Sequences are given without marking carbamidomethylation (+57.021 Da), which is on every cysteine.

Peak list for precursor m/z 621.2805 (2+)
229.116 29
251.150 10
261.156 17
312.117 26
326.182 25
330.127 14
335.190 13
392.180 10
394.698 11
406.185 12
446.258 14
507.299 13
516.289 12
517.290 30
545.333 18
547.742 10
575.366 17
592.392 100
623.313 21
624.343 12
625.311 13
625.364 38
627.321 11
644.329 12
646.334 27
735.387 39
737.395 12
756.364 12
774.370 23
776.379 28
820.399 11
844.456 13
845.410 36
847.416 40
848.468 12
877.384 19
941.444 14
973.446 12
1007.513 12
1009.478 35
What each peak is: y4 = 446.258, y5 = 545.333
Matches:
* SDDEYSVIADK (0.60)

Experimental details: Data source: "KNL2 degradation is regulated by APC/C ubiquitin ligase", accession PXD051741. Species sampled: Arabidopsis thaliana. Sample conditions: extract: IgG bead affinity purification, in-gel tryptic digest. Digested with trypsin. The instrument in this experiment was maXis.